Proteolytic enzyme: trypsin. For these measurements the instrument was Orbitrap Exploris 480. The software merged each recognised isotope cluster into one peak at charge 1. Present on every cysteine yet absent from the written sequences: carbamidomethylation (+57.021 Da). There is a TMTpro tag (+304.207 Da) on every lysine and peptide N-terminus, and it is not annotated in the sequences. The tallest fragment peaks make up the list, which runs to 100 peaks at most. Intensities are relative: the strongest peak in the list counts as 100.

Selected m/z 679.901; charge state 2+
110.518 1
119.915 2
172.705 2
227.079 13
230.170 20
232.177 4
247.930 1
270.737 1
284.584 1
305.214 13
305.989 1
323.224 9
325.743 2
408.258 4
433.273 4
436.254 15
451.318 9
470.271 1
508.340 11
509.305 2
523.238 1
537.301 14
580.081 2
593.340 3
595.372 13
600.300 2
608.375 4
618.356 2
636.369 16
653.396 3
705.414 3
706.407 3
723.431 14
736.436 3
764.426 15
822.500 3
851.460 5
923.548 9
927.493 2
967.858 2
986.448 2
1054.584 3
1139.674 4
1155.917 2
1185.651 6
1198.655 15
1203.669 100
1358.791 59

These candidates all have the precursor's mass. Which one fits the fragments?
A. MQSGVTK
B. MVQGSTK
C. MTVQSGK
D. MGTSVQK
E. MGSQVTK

Candidate C, MTVQSGK.

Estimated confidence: 0.99
Assigned peaks: 305.214 (intact tag) | 408.258 (a(1)+) | 436.254 (b(1)+) | 451.318 (y(1)+) | 508.340 (y(2)+) | 509.305 (a(2)+) | 537.301 (b(2)+) | 595.372 (y(3)+) | 608.375 (a(3)+) | 618.356 (b(3)-H2O+) | 636.369 (b(3)+) | 705.414 (y(4)-H2O+) | 706.407 (y(4)-NH3+) | 723.431 (y(4)+) | 736.436 (a(4)+) | 764.426 (b(4)+) | 822.500 (y(5)+) | 851.460 (b(5)+) | 923.548 (y(6)+) | 1358.791 (precursor+)